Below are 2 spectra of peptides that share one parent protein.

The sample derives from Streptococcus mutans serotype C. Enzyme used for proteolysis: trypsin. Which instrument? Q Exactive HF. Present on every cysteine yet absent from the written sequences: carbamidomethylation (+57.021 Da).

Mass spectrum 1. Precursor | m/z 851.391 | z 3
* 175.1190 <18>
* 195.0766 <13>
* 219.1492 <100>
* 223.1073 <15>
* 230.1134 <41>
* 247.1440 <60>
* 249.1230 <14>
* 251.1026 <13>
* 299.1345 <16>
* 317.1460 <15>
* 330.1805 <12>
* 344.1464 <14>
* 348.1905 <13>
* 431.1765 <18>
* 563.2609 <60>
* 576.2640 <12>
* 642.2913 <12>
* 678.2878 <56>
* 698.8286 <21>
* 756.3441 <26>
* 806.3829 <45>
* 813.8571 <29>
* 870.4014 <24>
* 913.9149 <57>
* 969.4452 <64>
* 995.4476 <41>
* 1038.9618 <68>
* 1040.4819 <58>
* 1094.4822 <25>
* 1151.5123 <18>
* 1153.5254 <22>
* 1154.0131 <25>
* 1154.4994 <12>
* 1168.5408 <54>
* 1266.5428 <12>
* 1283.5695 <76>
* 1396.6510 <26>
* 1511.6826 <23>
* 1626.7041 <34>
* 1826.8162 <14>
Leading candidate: VFTQSYSLDDIDQAYKDMQER [confident]
Peak labels:
* 175.1190 <18> y1
* 195.0766 <13> n/a
* 219.1492 <100> a2
* 223.1073 <15> SY-CO internal
* 230.1134 <41> TQ internal
* 247.1440 <60> b2
* 249.1230 <14> FT internal
* 251.1026 <13> SY internal
* 299.1345 <16> TQS-H2O internal
* 317.1460 <15> TQS internal
* 330.1805 <12> b3-H2O
* 344.1464 <14> LDD internal
* 348.1905 <13> b3
* 431.1765 <18> SLDD internal
* 563.2609 <60> y4
* 576.2640 <12> y9-NH3^2
* 642.2913 <12> y10^2
* 678.2878 <56> y5
* 698.8286 <21> y11^2
* 756.3441 <26> y12^2
* 806.3829 <45> y6
* 813.8571 <29> y13^2
* 870.4014 <24> y14^2
* 913.9149 <57> y15^2
* 969.4452 <64> y7
* 995.4476 <41> n/a
* 1038.9618 <68> y17^2
* 1040.4819 <58> y8
* 1094.4822 <25> y18-NH3^2
* 1151.5123 <18> y9-NH3
* 1153.5254 <22> y19^2
* 1154.0131 <25> n/a
* 1154.4994 <12> n/a
* 1168.5408 <54> y9
* 1266.5428 <12> y10-NH3
* 1283.5695 <76> y10
* 1396.6510 <26> y11
* 1511.6826 <23> y12
* 1626.7041 <34> y13
* 1826.8162 <14> y15

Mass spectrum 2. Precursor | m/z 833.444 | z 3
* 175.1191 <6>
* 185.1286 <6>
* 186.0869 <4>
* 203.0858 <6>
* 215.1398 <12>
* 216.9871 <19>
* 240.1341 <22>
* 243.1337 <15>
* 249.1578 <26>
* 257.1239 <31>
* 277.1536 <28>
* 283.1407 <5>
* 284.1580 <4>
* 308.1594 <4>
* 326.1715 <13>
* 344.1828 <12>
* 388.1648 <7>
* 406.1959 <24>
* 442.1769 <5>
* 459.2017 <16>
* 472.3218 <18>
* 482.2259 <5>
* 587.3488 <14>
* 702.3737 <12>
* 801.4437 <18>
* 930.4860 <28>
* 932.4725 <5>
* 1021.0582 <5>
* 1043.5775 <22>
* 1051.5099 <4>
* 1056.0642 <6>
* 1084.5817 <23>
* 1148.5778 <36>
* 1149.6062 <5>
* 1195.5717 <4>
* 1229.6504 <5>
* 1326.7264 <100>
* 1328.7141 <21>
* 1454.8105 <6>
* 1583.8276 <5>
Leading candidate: AGQMAIETIEKPSVIEVDDAIIR [confident]
Peak labels:
* 175.1191 <6> y1
* 185.1286 <6> AI internal
* 186.0869 <4> GQ internal
* 203.0858 <6> MA internal
* 215.1398 <12> TI internal
* 216.9871 <19> n/a
* 240.1341 <22> n/a
* 243.1337 <15> IE internal
* 249.1578 <26> n/a
* 257.1239 <31> b3
* 277.1536 <28> n/a
* 283.1407 <5> n/a
* 284.1580 <4> PSV internal
* 308.1594 <4> n/a
* 326.1715 <13> IET-H2O internal
* 344.1828 <12> IET internal
* 388.1648 <7> b4
* 406.1959 <24> n/a
* 442.1769 <5> b5-NH3
* 459.2017 <16> b5
* 472.3218 <18> y4
* 482.2259 <5> n/a
* 587.3488 <14> y5
* 702.3737 <12> y6
* 801.4437 <18> y7
* 930.4860 <28> y8
* 932.4725 <5> n/a
* 1021.0582 <5> n/a
* 1043.5775 <22> y9
* 1051.5099 <4> n/a
* 1056.0642 <6> y19^2
* 1084.5817 <23> n/a
* 1148.5778 <36> n/a
* 1149.6062 <5> n/a
* 1195.5717 <4> n/a
* 1229.6504 <5> y11
* 1326.7264 <100> y12
* 1328.7141 <21> n/a
* 1454.8105 <6> y13
* 1583.8276 <5> n/a

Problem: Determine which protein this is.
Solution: Zinc-dependent alcohol dehydrogenase family protein (IGS65_009140, A0AAX1K303).

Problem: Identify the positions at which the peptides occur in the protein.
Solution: AGQMAIETIEKPSVIEVDDAIIR (9-31), VFTQSYSLDDIDQAYKDMQER (318-338).

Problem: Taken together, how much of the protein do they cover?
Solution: 44/349 residues (13%).